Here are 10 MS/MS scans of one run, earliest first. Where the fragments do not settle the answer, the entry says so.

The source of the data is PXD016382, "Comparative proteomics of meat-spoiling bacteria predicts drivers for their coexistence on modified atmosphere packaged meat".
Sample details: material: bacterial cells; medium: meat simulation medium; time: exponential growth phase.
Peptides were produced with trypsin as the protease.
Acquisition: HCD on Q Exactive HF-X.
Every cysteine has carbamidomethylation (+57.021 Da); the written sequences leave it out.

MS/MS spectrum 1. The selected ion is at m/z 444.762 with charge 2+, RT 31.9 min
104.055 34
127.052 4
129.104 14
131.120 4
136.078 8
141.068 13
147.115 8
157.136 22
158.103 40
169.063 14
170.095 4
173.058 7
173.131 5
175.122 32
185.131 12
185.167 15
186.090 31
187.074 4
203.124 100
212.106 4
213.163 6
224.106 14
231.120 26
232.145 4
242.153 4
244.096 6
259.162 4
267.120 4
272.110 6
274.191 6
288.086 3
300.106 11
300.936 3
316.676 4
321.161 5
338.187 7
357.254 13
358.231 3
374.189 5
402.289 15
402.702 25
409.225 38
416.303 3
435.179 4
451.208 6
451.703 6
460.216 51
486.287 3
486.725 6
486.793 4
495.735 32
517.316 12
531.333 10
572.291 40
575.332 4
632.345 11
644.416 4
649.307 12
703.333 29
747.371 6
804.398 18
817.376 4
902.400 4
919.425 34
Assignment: none found

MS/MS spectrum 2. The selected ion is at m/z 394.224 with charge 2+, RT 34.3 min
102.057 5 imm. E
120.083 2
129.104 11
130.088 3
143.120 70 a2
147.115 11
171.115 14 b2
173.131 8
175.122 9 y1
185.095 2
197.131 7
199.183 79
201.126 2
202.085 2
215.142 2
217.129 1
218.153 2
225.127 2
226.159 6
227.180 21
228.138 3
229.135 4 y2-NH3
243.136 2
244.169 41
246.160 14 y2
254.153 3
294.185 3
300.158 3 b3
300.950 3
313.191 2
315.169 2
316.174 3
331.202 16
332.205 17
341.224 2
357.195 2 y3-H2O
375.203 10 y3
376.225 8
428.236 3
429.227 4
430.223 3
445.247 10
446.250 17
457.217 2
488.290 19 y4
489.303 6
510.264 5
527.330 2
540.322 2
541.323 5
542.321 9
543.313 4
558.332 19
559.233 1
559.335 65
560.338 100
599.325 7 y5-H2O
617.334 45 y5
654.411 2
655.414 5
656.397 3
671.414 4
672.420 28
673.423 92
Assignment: GIELEAR
Assignment confidence: favoured
Other contenders: none close

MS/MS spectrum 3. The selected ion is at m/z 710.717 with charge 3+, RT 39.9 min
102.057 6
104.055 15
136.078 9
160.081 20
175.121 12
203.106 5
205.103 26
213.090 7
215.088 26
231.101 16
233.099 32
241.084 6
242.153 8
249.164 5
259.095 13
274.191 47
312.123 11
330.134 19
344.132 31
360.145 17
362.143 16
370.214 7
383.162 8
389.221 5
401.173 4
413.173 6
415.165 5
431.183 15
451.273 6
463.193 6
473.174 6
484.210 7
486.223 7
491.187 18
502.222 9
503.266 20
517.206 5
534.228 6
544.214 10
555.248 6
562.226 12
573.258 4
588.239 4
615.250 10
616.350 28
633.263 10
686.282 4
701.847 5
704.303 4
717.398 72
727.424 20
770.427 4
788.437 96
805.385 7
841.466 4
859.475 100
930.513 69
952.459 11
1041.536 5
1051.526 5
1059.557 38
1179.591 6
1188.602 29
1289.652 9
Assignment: unknown

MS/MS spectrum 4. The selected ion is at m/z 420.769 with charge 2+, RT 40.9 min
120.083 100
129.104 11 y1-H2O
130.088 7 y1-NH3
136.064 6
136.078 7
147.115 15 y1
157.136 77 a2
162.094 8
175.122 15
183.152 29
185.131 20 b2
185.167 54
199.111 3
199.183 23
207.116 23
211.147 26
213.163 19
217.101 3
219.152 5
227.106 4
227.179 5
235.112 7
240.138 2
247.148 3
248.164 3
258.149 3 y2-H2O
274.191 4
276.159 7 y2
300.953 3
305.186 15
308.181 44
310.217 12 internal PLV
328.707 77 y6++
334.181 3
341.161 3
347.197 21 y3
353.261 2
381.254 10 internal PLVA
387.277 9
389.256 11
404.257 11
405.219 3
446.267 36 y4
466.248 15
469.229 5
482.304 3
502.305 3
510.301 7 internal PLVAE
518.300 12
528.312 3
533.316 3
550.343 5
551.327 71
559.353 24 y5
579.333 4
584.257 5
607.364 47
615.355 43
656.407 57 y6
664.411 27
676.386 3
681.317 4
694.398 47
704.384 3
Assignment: ALPLVAEK
Assignment confidence: probable
Other contenders: none close
PTMs: none
Organism: Brochothrix thermosphacta
Stretches of unproven order: A1-L2
Likely also present: RPPDLPDYMR (3+), giving 175.122: y1, 466.248: b4, 469.229: y3, 579.333: b5, 584.257: y4, 676.386: b6, 681.317: y5

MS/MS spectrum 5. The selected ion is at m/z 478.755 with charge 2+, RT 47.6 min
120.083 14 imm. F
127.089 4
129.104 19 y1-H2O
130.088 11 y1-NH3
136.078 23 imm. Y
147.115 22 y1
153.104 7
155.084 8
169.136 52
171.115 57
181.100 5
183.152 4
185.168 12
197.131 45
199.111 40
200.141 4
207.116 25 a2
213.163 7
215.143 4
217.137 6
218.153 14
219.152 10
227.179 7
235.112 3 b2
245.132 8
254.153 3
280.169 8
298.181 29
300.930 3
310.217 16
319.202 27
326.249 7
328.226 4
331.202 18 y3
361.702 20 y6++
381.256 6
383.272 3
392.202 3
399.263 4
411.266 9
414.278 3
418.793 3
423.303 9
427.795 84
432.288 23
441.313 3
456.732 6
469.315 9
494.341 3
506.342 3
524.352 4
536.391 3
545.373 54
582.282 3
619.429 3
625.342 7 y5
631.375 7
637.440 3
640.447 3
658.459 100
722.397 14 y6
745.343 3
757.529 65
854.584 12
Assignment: AYPFFPSK
Assignment confidence: uncertain
Other contenders: none close
Likely also present: TPVILLTAK (2+), giving 199.111: b2, 218.153: y2, 298.181: b3, 319.202: y3, 411.266: b4, 432.288: y4, 524.352: b5, 545.373: y5, 637.440: b6, 658.459: y6, 757.529: y7, 854.584: y8

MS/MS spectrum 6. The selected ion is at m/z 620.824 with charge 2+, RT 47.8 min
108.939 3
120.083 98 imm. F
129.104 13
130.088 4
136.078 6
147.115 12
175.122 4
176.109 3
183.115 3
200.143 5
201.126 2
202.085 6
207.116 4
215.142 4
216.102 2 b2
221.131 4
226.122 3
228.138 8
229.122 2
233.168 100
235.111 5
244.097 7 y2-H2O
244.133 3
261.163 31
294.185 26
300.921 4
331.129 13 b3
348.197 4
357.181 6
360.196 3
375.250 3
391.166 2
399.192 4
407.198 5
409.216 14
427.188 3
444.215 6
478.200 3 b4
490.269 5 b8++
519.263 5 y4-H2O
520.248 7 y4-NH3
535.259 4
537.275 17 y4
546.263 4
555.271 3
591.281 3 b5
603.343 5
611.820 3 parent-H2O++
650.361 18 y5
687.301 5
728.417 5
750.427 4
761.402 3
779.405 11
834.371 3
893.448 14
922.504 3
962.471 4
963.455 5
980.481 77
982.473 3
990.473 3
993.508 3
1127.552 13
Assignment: TNDFIIFKDQ
Assignment confidence: favoured
Other contenders: none close

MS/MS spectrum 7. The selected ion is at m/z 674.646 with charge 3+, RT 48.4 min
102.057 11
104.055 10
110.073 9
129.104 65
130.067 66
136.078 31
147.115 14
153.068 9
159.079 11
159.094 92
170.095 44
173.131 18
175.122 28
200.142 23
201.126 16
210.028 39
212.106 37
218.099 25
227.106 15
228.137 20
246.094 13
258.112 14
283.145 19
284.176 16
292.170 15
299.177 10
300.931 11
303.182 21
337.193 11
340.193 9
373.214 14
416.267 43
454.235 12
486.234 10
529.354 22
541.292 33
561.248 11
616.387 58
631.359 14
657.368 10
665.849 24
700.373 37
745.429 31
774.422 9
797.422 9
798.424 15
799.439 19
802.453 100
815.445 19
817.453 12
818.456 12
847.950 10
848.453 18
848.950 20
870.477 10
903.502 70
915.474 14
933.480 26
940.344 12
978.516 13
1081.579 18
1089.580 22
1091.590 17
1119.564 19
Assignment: no peptide assigned

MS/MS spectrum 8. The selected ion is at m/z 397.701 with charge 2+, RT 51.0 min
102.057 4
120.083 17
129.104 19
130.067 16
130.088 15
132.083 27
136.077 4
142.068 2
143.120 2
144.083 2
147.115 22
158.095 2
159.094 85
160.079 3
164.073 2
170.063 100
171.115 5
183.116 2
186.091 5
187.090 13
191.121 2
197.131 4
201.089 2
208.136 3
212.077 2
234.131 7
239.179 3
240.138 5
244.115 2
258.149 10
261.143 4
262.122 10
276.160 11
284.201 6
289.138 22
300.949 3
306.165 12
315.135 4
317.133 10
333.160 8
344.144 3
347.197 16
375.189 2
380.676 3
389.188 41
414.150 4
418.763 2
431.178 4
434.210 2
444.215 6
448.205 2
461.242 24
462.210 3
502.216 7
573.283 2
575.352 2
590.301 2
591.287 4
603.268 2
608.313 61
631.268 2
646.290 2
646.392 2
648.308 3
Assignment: no reliable match

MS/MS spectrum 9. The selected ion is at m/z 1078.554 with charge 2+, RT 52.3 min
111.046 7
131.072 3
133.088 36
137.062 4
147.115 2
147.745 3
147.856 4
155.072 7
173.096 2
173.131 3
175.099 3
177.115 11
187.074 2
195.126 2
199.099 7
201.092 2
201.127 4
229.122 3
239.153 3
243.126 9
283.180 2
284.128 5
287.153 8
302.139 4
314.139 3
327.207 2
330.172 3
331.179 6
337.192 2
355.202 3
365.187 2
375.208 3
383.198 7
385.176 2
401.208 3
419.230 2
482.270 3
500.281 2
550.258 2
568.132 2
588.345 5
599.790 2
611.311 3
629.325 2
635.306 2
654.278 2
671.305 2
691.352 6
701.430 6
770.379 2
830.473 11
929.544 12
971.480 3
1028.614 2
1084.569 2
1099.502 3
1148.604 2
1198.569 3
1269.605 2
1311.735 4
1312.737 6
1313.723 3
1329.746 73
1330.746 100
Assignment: no confident match

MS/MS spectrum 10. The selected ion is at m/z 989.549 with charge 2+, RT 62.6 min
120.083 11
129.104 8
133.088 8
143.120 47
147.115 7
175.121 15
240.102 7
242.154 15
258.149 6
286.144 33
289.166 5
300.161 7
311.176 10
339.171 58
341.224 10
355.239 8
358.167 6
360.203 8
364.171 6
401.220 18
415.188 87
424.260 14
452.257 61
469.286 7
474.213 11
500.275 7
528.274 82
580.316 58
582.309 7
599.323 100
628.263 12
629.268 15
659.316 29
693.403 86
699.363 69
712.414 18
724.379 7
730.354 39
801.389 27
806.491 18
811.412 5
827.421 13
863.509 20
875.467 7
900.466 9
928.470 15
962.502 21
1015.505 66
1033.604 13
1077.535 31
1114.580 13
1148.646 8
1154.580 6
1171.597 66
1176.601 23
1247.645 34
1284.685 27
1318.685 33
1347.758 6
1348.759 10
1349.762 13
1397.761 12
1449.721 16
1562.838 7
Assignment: no peptide assigned